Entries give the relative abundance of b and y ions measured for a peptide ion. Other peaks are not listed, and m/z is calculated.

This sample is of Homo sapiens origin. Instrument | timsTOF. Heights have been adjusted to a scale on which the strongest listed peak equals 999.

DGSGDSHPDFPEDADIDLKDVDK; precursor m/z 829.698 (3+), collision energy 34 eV
moz=317.109, height=193, label=b4
moz=359.211, height=645, label=y6²⁺
moz=416.724, height=370, label=y7²⁺
moz=473.266, height=562, label=y8²⁺
moz=476.235, height=219, label=y4
moz=508.191, height=354, label=b10²⁺
moz=604.330, height=489, label=y5
moz=656.227, height=260, label=b7
moz=714.271, height=687, label=b14²⁺
moz=717.414, height=239, label=y6
moz=771.784, height=541, label=b15²⁺
moz=832.441, height=546, label=y7
moz=867.907, height=723, label=y15²⁺
moz=868.307, height=219, label=b9
moz=916.433, height=630, label=y16²⁺
moz=945.525, height=281, label=y8
moz=984.963, height=406, label=y17²⁺
moz=1015.375, height=484, label=b10
moz=1028.479, height=999, label=y18²⁺
moz=1063.943, height=541, label=b20²⁺
moz=1114.503, height=479, label=y20²⁺
moz=1241.471, height=291, label=b12
moz=1246.616, height=203, label=y11
moz=1356.497, height=297, label=b13
moz=1375.659, height=286, label=y12
moz=1655.646, height=151, label=b16

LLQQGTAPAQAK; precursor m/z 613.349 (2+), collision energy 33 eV
moz=227.175, height=206, label=b2
moz=346.208, height=164, label=y3
moz=355.234, height=188, label=b3
moz=417.246, height=307, label=y4
moz=483.293, height=140, label=b4
moz=514.298, height=368, label=y5
moz=540.314, height=162, label=b5
moz=585.336, height=428, label=y6
moz=641.362, height=108, label=b6
moz=686.383, height=255, label=y7
moz=712.399, height=65, label=b7
moz=743.405, height=999, label=y8
moz=871.463, height=547, label=y9
moz=880.489, height=78, label=b9
moz=999.522, height=130, label=y10
moz=1008.547, height=108, label=b10
moz=1112.606, height=167, label=y11

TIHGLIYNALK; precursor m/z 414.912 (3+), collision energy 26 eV
moz=260.197, height=523, label=y2
moz=352.198, height=494, label=b3
moz=409.219, height=465, label=b4
moz=445.277, height=441, label=y4
moz=514.798, height=999, label=y9²⁺
moz=522.303, height=453, label=b5
moz=608.340, height=296, label=y5
moz=635.388, height=314, label=b6
moz=721.424, height=250, label=y6
moz=798.451, height=436, label=b7
moz=891.530, height=215, label=y8

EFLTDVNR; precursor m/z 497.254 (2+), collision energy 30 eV
moz=277.118, height=647, label=b2
moz=289.162, height=458, label=y2
moz=388.230, height=335, label=y3
moz=503.257, height=815, label=y4
moz=604.305, height=999, label=y5
moz=717.389, height=340, label=y6
moz=864.457, height=246, label=y7

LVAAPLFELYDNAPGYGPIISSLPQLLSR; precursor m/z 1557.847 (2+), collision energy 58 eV
moz=262.151, height=637, label=y2
moz=375.235, height=283, label=y3
moz=488.319, height=716, label=y4
moz=565.371, height=672, label=b6
moz=713.430, height=752, label=y6
moz=826.515, height=548, label=y7
moz=841.482, height=849, label=b8
moz=913.547, height=999, label=y8
moz=954.566, height=327, label=b9
moz=1000.579, height=981, label=y9
moz=1117.629, height=336, label=b10
moz=1232.656, height=504, label=b11
moz=1346.699, height=292, label=b12
moz=1380.821, height=407, label=y13
moz=1417.736, height=336, label=b13
moz=1697.958, height=539, label=y16

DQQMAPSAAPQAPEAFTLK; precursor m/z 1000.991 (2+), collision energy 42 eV
moz=372.151, height=999, label=b3
moz=503.192, height=376, label=b4
moz=574.229, height=572, label=b5
moz=579.350, height=449, label=y5
moz=805.445, height=941, label=y7
moz=829.351, height=405, label=b8
moz=900.388, height=333, label=b9
moz=1101.594, height=565, label=y10
moz=1172.631, height=362, label=y11
moz=1243.668, height=210, label=y12
moz=1427.753, height=492, label=y14
moz=1498.790, height=355, label=y15

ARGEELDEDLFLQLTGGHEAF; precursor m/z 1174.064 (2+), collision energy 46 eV
moz=414.210, height=477, label=b4
moz=503.225, height=220, label=y4
moz=543.252, height=810, label=b5
moz=617.268, height=999, label=y6
moz=718.315, height=711, label=y7
moz=771.363, height=507, label=b7
moz=831.400, height=598, label=y8
moz=900.406, height=500, label=b8
moz=1015.433, height=409, label=b9
moz=1275.585, height=553, label=b11
moz=1332.695, height=242, label=y12
moz=1447.722, height=197, label=y13
moz=1516.728, height=416, label=b13
moz=1576.764, height=250, label=y14

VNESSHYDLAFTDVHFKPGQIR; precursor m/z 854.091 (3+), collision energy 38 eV
moz=570.336, height=515, label=y5
moz=654.284, height=438, label=b6
moz=698.431, height=999, label=y6
moz=722.888, height=661, label=y12²⁺
moz=740.323, height=722, label=b13²⁺
moz=817.348, height=515, label=b7
moz=845.499, height=384, label=y7
moz=872.462, height=384, label=y15²⁺
moz=995.968, height=838, label=b17²⁺
moz=1022.524, height=661, label=y17²⁺
moz=1109.556, height=745, label=y19²⁺
moz=1116.496, height=400, label=b10
moz=1479.639, height=223, label=b13

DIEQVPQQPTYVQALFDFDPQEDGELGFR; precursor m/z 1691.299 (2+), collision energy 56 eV
moz=379.209, height=362, label=y3
moz=492.293, height=462, label=y4
moz=678.357, height=999, label=y6
moz=810.399, height=475, label=b7
moz=938.458, height=937, label=b8
moz=1136.558, height=362, label=b10
moz=1262.565, height=662, label=y11
moz=1671.729, height=337, label=y14

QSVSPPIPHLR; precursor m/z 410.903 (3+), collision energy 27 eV
moz=261.661, height=837, label=y4²⁺
moz=402.198, height=699, label=b4
moz=415.256, height=999, label=y7²⁺
moz=425.262, height=910, label=y3
moz=522.315, height=455, label=y4
moz=635.399, height=390, label=y5
moz=732.452, height=439, label=y6
moz=829.504, height=366, label=y7

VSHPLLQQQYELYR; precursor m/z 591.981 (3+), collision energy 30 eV
moz=324.167, height=307, label=b3
moz=324.197, height=254, label=b6²⁺
moz=338.182, height=261, label=y2
moz=388.227, height=466, label=b7²⁺
moz=421.219, height=808, label=b4
moz=451.266, height=999, label=y3
moz=452.256, height=653, label=b8²⁺
moz=516.285, height=470, label=b9²⁺
moz=534.303, height=335, label=b5
moz=580.309, height=590, label=y4
moz=597.817, height=162, label=b10²⁺
moz=647.388, height=236, label=b6
moz=662.338, height=236, label=b11²⁺
moz=677.362, height=187, label=y10²⁺
moz=725.888, height=554, label=y11²⁺
moz=743.372, height=526, label=y5
moz=775.446, height=576, label=b7
moz=794.418, height=381, label=y12²⁺
moz=871.431, height=374, label=y6
moz=903.505, height=212, label=b8
moz=999.489, height=325, label=y7
moz=1031.563, height=191, label=b9

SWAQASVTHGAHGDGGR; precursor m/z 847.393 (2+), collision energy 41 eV
moz=274.119, height=917, label=b2
moz=289.162, height=570, label=y3
moz=461.210, height=719, label=y5
moz=544.251, height=512, label=b5
moz=598.269, height=842, label=y6
moz=631.283, height=570, label=b6
moz=669.306, height=495, label=y7
moz=726.328, height=289, label=y8
moz=730.352, height=380, label=b7
moz=863.387, height=999, label=y9
moz=964.434, height=380, label=y10
moz=1063.503, height=429, label=y11
moz=1150.535, height=347, label=y12
moz=1221.572, height=330, label=y13
moz=1233.576, height=223, label=b12
moz=1349.630, height=520, label=y14
moz=1405.624, height=339, label=b14
moz=1420.668, height=396, label=y15
moz=1519.667, height=380, label=b16